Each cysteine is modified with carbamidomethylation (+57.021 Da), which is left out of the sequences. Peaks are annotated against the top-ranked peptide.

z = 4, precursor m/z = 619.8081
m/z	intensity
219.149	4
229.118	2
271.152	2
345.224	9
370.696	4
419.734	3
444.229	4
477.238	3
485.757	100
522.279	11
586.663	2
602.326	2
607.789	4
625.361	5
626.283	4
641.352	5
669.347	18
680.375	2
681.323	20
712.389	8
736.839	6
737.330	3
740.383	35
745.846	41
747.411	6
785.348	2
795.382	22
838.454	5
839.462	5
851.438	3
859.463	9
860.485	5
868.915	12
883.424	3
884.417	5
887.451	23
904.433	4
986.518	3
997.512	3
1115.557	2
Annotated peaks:
- y3 +AVR, 345.224
- y6 +AAD, 602.326
- y9++ +PRD, 485.757
- y11++ +ED, 607.789
- y12++ +F, 681.323
- y13++ +E, 745.846
- y14++ +V, 795.382
- y15++ +F, 868.915
- y16++ +A, 904.433
- b2 +RN, 271.152
- b5 +PPG, 522.279
- b6 +F, 669.347
- b7 +A, 740.383
- b7++, 370.696
- b8 +F, 887.451
- b8++, 444.229
- b9 +V, 986.518
- b10 +E, 1115.557
- y9-NH3++, 477.238
- y13-H2O++, 736.839
- y13-NH3++, 737.330
- a6, 641.352
- a7, 712.389
- VE internal, 229.118
First choice: RNPPGFAFVEFEDPRDAADAVR
Certainty: secure
PTMs: none | Monoisotopic mass: 2475.1931 Da | Mass error: +4.1 ppm | Share of listed intensity explained: 84% | Bonds covered: 11 of 21 | Species: Homo sapiens | Neutral mass: 2475.203 Da | Residues whose order the peaks leave open: R1-N2, P3-G5, E12-D13, P14-D16, A17-D19, A20-R22

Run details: Species: Homo sapiens. Recorded for this sample: run type: fraction series; material: cell lysate tryptic digest; method: 2D SCX-RP UHPLC-MS/MS, long gradients; fraction: SCX 100 mM salt step. MS2 fragmentation method: HCD.